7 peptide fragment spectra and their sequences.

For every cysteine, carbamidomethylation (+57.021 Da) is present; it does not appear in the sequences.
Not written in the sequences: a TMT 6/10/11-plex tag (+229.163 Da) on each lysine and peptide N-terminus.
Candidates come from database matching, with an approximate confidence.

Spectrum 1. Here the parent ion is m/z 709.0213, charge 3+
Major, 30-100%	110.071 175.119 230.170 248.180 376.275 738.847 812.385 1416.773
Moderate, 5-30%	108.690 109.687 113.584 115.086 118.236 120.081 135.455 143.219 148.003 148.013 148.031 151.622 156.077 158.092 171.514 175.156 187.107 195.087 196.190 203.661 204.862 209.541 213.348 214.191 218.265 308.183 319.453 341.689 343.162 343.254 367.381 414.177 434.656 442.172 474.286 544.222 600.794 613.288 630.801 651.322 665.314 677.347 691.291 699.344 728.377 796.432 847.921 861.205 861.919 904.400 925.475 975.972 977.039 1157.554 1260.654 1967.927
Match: GNTPESNRDEFFVIDR
Probability correct: 0.90
Bonds covered: 7 of 15; Protein: FAT atypical cadherin 1 (Fat1, A0A1L1SQU7); Protein's organism: Mus musculus; Order not shown by the fragments: G1-E5, S6-D9, I14-D15
Fragment matches: 175.12: y1, 796.43: y6, 925.48: y7, 699.34: y11 2+, 728.38: b5, 600.79: b9 2+, 665.31: b10 2+, 738.85: b11 2+, 812.39: b12 2+, 861.92: b13 2+, 975.97: b15 2+, 158.09: y1-NH3, 474.29: a3, 120.08: Imm-F, 230.17: tag ion

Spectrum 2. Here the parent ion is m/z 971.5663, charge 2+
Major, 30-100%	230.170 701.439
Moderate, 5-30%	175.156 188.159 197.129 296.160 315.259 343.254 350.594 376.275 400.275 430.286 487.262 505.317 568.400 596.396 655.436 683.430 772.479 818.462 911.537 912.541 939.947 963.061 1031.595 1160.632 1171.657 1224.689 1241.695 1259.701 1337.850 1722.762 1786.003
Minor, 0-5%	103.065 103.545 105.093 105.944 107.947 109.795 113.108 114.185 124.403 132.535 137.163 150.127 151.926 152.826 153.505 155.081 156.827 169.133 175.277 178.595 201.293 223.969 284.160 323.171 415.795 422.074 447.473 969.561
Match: LGPVSVEGTTAPVEK
Probability correct: 0.99
Bonds covered: 10 of 14; Order not shown by the fragments: P3-V4, G8-T10, P12-V13
Fragment matches: 376.28: y1, 505.32: y2, 701.44: y4, 772.48: y5, 1031.60: y8, 1160.63: y9, 1259.70: y10, 343.25: b1, 400.28: b2, 596.40: b4, 683.43: b5, 911.54: b7, 1241.70: b11, 315.26: a1, 568.40: a4, 655.44: a5, 963.06: p-NH3 2+, 155.08: int(GP), 169.13: int(PV-CO), 197.13: int(PV), 284.16: int(PVS), 230.17: tag ion

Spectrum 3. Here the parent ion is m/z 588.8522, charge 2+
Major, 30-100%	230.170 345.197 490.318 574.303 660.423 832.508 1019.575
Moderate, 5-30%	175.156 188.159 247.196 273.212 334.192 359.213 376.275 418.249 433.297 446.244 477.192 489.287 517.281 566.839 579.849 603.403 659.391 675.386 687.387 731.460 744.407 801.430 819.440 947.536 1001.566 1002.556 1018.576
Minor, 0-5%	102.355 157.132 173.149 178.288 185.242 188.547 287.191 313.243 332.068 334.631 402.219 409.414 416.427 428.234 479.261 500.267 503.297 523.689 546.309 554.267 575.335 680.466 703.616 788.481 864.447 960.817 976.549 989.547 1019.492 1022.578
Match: DTAGLGGK
Probability correct: 0.99
Bonds covered: 7 of 7; Protein: von Willebrand factor A domain-containing protein 8 (Vwa8, Q8CC88); Protein's organism: Mus musculus; Order not shown by the fragments: none
Fragment matches: 376.28: y1, 433.30: y2, 490.32: y3, 603.40: y4, 660.42: y5, 731.46: y6, 832.51: y7, 345.20: b1, 446.24: b2, 517.28: b3, 574.30: b4, 687.39: b5, 744.41: b6, 801.43: b7, 428.23: b2-H2O, 418.25: a2, 489.29: a3, 546.31: a4, 659.39: a5, 579.85: p-H2O 2+, 230.17: tag ion

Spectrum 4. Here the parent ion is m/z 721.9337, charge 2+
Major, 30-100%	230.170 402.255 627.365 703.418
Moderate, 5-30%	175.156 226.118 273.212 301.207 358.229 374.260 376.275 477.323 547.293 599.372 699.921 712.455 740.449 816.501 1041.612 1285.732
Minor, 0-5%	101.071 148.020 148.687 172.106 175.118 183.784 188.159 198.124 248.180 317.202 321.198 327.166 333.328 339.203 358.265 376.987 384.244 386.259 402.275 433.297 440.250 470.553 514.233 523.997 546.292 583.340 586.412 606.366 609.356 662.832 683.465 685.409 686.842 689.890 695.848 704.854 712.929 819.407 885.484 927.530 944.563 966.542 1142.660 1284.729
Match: ATPQIPETK
Probability correct: 0.99
Bonds covered: 8 of 8; Protein: Myb-binding protein 1A (Mybbp1a, Q7TPV4); Protein's organism: Mus musculus; Order not shown by the fragments: none
Fragment matches: 376.28: y1, 477.32: y2, 606.37: y3, 703.42: y4, 816.50: y5, 944.56: y6, 1041.61: y7, 1142.66: y8, 301.21: b1, 402.26: b2, 627.37: b4, 740.45: b5, 966.54: b7, 358.27: y1-H2O, 685.41: y4-H2O, 927.53: y6-NH3, 384.24: b2-H2O, 609.36: b4-H2O, 273.21: a1, 374.26: a2, 599.37: a4, 712.46: a5, 712.93: p-H2O 2+, 198.12: int(PQ-CO), 226.12: int(PQ), 327.17: int(TPQ), 339.20: int(PQI), 440.25: int(TPQI), 101.07: Imm-Q, 230.17: tag ion

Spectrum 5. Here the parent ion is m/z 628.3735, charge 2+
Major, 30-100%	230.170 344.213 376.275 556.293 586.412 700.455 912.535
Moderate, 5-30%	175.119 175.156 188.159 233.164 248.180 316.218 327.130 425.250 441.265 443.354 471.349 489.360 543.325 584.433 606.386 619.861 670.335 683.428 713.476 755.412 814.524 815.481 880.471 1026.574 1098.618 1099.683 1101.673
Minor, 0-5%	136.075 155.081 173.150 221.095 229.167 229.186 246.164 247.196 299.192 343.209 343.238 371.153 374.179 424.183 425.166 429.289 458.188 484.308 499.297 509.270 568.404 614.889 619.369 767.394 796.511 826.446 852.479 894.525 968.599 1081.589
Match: NPDNPLK
Probability correct: 0.99
Bonds covered: 6 of 6; Protein: Dystonin (Dst, Q91ZU6); Protein's organism: Mus musculus; Order not shown by the fragments: none
Fragment matches: 376.28: y1, 489.36: y2, 586.41: y3, 700.46: y4, 815.48: y5, 912.54: y6, 344.21: b1, 441.27: b2, 556.29: b3, 670.34: b4, 767.39: b5, 880.47: b6, 471.35: y2-H2O, 568.40: y3-H2O, 683.43: y4-NH3, 894.53: y6-H2O, 316.22: a1, 852.48: a6, 619.37: p-H2O 2+, 619.86: p-NH3 2+, 327.13: int(PDN), 424.18: int(PDNP), 230.17: tag ion

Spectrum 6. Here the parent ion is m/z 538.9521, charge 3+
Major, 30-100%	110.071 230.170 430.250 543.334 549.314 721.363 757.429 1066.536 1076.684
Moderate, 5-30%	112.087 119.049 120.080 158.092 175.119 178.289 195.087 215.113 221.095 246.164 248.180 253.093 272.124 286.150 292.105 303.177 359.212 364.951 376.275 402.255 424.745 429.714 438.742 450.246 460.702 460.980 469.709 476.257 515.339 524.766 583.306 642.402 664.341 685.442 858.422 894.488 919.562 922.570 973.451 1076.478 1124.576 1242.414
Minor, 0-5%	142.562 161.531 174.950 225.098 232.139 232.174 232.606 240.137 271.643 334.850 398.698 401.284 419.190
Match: EALVDHGDVFAGR
Probability correct: 0.99
Bonds covered: 12 of 12; Protein: Cytochrome P450 2C54 (Cyp2c54, Q6XVG2); Protein's organism: Mus musculus; Order not shown by the fragments: none
Fragment matches: 175.12: y1, 232.14: y2, 303.18: y3, 450.25: y4, 549.31: y5, 664.34: y6, 721.36: y7, 858.42: y8, 429.71: y8 2+, 973.45: y9, 359.21: b1, 430.25: b2, 543.33: b3, 642.40: b4, 757.43: b5, 894.49: b6, 476.26: b7 2+, 1066.54: b8, 583.31: b9 2+, 158.09: y1-NH3, 215.11: y2-NH3, 286.15: y3-NH3, 438.74: b6-H2O 2+, 524.77: b8-H2O 2+, 402.26: a2, 515.34: a3, 195.09: int(HG), 225.10: int(DH-CO), 253.09: int(DH), 272.12: int(GDV), 419.19: int(GDVF), 110.07: Imm-H, 112.09: Imm-R-NH3, 120.08: Imm-F, 230.17: tag ion

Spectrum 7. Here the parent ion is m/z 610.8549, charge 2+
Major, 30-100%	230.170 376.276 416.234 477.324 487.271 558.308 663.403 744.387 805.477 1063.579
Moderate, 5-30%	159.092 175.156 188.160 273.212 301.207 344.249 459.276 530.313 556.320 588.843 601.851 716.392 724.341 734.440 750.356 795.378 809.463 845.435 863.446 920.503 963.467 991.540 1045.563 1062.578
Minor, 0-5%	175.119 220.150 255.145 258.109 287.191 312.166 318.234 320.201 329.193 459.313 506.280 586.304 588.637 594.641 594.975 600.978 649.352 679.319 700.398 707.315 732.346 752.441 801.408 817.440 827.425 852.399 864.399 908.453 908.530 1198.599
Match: ADAAWTK
Probability correct: 0.99
Bonds covered: 6 of 6; Protein: Leucine-rich PPR motif-containing protein, mitochondrial (Lrpprc, Q6PB66); Protein's organism: Mus musculus; Order not shown by the fragments: none
Fragment matches: 376.28: y1, 477.32: y2, 663.40: y3, 734.44: y4, 805.48: y5, 920.50: y6, 301.21: b1, 416.23: b2, 487.27: b3, 558.31: b4, 744.39: b5, 845.44: b6, 459.31: y2-H2O, 827.43: b6-H2O, 273.21: a1, 459.28: a3, 530.31: a4, 716.39: a5, 817.44: a6, 601.85: p-H2O 2+, 258.11: int(DAA), 159.09: Imm-W, 230.17: tag ion

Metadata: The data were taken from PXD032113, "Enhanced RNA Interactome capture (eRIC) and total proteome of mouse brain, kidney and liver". Sampled organism(s): Mus musculus. Proteins were cut into peptides with trypsin. The instrument in this experiment was Orbitrap Fusion Lumos.